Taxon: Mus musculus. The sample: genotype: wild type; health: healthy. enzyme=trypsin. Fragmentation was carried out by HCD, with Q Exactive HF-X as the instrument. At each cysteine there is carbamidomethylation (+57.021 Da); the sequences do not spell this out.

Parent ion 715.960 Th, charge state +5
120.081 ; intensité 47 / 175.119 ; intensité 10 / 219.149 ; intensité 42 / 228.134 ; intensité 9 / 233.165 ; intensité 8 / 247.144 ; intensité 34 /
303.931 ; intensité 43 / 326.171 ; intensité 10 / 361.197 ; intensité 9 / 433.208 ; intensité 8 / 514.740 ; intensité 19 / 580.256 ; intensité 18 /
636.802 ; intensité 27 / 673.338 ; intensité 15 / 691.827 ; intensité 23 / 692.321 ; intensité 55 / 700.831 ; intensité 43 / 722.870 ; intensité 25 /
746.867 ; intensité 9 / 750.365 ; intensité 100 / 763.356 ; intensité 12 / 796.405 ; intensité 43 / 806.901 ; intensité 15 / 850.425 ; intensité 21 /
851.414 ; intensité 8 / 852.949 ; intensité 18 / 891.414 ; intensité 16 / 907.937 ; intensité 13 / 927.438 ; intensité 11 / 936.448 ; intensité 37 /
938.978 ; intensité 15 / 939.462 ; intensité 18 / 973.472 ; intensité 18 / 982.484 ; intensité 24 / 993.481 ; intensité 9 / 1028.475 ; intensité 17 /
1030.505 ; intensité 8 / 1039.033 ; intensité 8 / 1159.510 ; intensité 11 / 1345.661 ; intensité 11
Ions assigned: [(175.119, "y(1) +R"), (361.197, "y(2) +W"), (891.414, "y(6)"), (1028.475, "y(7) +H"), (514.740, "y(7)^2"), (1159.510, "y(8) +M"), (580.256, "y(8)^2"), (636.802, "y(9)^2 +L"), (700.831, "y(10)^2 +Q"), (750.365, "y(11)^2 +V"), (806.901, "y(12)^2 +L"), (850.425, "y(13)^2 +S"), (907.937, "y(14)^2 +D"), (936.448, "y(15)^2 +G"), (247.144, "b(2) +FV"), (433.208, "b(4) +AD"), (763.356, "b(7) +SKD"), (1345.661, "b(12)"), (673.338, "b(12)^2"), (722.870, "b(13)^2 +V"), (796.405, "b(14)^2 +F"), (852.949, "b(15)^2 +I"), (938.978, "b(17)^2 +GD"), (982.484, "b(18)^2 +S"), (1039.033, "b(19)^2 +L"), (691.827, "y(10)-H2O^2"), (692.321, "y(10)-NH3^2"), (927.438, "y(15)-H2O^2"), (973.472, "b(18)-H2O^2"), (1030.505, "b(19)-NH3^2"), (219.149, "a(2)"), (228.134, "int VQ"), (326.171, "int PEV"), (120.081, "immonium F")]
Suggested sequence: FVADSKDKEPEVVFIGDSLVQLMHQCEIWR
ID confidence: near certain, 99%
Theoretical neutral mass: 3574.7589 Da; Protein match: Platelet-activating factor acetylhydrolase IB subunit alpha1 (Pafah1b3, Q61205); Location: 31-60; Measured neutral mass: 3574.764 Da